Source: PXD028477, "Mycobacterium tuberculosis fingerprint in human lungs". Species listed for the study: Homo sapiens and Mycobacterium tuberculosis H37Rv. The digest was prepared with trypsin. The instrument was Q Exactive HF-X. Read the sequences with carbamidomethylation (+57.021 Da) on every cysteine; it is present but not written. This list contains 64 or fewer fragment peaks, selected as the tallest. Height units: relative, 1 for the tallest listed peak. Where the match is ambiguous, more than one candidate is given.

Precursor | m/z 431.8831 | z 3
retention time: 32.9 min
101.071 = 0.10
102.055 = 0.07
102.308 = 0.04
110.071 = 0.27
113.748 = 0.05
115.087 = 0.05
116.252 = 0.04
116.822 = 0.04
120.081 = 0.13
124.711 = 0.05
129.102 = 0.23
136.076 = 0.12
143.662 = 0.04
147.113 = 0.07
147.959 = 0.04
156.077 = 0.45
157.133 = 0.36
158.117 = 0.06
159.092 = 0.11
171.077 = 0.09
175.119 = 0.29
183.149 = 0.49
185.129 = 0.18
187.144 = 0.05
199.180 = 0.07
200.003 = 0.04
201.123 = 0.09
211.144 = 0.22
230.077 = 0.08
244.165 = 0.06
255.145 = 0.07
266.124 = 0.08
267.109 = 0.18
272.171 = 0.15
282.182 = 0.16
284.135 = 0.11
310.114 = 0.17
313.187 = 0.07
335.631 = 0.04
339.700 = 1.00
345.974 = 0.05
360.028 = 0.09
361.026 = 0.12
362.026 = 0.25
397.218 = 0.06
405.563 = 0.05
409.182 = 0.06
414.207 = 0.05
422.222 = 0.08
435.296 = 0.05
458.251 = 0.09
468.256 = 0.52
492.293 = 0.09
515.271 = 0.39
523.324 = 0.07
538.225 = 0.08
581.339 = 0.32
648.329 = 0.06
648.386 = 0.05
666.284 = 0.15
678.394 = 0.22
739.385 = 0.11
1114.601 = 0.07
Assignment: DGHVEQLGWPR
Posterior probability: 99%
Elemental formula: C57H84N18O17
Calculated monoisotopic mass: 1292.6262 Da
Error: +1.0 ppm
Source protein: Conserved protein (Rv3169, O53319)
Protein positions: 238-248
Protein's organism: Mycobacterium tuberculosis
Neutral mass: 1292.627 Da
Stretches of unproven order: D1-H3
Assigned peaks: {"515.271": "y4", "175.119": "y1", "110.071": "H immonium", "310.114": "b3", "272.171": "y2", "666.284": "b6", "159.092": "W immonium", "739.385": "y6-NH3", "101.071": "Q immonium", "458.251": "y3", "538.225": "b5", "255.145": "y2-NH3", "102.055": "E immonium", "409.182": "b4"}